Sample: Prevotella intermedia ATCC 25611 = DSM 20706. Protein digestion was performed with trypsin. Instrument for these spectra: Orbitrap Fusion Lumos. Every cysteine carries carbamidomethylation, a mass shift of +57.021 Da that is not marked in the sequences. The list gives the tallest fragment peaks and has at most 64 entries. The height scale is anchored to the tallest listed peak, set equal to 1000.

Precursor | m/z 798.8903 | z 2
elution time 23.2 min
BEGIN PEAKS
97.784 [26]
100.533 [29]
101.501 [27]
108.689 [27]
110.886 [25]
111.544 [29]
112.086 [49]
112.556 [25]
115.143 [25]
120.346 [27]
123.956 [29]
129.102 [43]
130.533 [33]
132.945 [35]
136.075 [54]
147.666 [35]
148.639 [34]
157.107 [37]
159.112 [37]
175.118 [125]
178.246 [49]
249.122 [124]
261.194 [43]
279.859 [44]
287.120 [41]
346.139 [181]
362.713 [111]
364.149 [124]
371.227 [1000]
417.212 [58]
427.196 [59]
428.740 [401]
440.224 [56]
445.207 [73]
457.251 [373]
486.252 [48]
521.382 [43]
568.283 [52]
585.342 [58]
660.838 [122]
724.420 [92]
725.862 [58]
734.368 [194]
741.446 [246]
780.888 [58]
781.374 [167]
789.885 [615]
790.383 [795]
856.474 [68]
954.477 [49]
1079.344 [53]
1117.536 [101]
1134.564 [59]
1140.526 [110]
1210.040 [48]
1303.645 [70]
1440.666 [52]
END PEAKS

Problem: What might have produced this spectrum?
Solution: {"EFSVYDDKRPANR": "99%"}

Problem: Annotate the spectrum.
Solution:
y6 2+: 371.23
p-NH3 2+: 790.38
p-H2O 2+: 789.89
y7 2+: 428.74
y4: 457.25
y6: 741.45
y12 2+: 734.37
b3-H2O: 346.14
y1: 175.12
b3: 364.15
a2: 249.12
y11 2+: 660.84
y6-NH3 2+: 362.71
b9: 1140.53
y9-NH3: 1117.54
y6-NH3: 724.42
b4-H2O: 445.21
y11-NH3: 1303.65
y7: 856.47
y9: 1134.56
y12-NH3 2+: 725.86
y4-NH3: 440.22
Imm-Y: 136.08
Imm-R-NH3: 112.09
y8-NH3: 954.48
y8 2+: 486.25
y1-H2O: 157.11

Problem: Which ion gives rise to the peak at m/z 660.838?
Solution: That's y11 2+ at m/z 660.838, in other words the last 11 residues (SVYDDKRPANR), charge 2+.

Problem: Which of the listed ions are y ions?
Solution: y1, y4, y6, y7, y8, y9, y11 and y12.

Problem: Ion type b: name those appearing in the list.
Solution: b3 and b9.